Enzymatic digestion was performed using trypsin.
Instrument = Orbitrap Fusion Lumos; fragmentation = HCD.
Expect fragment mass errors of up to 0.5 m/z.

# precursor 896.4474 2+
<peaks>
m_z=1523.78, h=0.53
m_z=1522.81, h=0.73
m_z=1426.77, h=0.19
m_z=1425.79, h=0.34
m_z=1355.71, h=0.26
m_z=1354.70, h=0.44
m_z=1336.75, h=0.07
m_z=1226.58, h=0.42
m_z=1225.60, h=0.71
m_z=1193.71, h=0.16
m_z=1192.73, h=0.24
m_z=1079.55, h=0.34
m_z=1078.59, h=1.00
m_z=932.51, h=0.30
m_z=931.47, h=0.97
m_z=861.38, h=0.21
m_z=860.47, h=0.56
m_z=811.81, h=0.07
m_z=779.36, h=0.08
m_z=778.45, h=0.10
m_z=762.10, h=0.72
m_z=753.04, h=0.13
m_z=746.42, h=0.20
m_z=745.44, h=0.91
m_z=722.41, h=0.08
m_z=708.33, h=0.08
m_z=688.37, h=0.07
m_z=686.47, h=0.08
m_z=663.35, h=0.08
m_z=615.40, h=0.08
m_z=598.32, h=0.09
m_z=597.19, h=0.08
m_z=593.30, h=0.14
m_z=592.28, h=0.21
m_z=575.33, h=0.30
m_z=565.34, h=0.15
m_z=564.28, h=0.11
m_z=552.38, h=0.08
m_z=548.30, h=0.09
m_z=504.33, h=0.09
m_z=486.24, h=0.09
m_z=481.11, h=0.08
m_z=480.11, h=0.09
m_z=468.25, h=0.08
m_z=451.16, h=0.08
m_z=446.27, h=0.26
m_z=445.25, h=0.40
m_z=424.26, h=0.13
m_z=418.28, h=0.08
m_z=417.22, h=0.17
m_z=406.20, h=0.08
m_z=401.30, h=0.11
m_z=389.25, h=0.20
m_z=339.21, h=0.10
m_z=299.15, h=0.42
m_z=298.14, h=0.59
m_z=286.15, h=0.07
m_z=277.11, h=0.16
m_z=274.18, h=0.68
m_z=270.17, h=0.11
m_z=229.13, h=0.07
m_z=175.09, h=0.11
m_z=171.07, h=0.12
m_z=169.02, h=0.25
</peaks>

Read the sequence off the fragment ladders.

Precursor record: m/z 896.4474 | charge 2+ | neutral mass 1790.880 Da.

Start at 19.018 (water plus a proton) and follow the y series from the C-terminus:
y1 175.09: +156.07 = R
y2 274.18: +99.09 = V
y3 389.25: +115.07 = D
y4 504.33: +115.08 = D
y5 575.33: +71.00 = A
y6 688.37: +113.04 = L/I
y7 745.44: +57.07 = G
y8 860.47: +115.03 = D
y9 931.47: +71.00 = A
y10 1078.59: +147.12 = F
y11 1225.60: +147.01 = F
y12 1354.70: +129.10 = E
y13 1425.79: +71.09 = A
y14 1522.81: +97.02 = P
From the last y ion to the whole peptide (MH+): 269.08 = a gap consistent with L/I + R

b fragments, read from the N-terminus, starting with one proton (1.007):
b2 171.07: +170.06 = a gap consistent with A + V, or G + L/I
b3 270.17: +99.10 = V

What the steps support is {170.06}VPAEFFADGLADDVR; they leave the rest open. Mass does not tell L from I, so L stands for either.

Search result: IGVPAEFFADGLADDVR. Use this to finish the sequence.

- IG: calculated 170.106, observed 170.06
The peptide's calculated mass is 1790.884 Da.

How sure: 99%
What each peak is: b2 at 171.07, y1 at 175.09, b3 at 270.17, y2 at 274.18, a4 at 339.21, y3 at 389.25, y4-H2O at 486.24, y4 at 504.33, y5 at 575.33, a7 at 686.47, y6 at 688.37, y7 at 745.44, y7 13C at 746.42, y14-H2O^2 at 753.04, y14^2 at 762.10, y15^2 at 811.81, y8 at 860.47, y8 13C at 861.38, y9 at 931.47, y10 at 1078.59, y10 13C at 1079.55, y11 at 1225.60, y11 13C at 1226.58, y12-H2O at 1336.75, y12 at 1354.70, y12 13C at 1355.71, y13 at 1425.79, y13 13C at 1426.77, y14 at 1522.81, y14 13C at 1523.78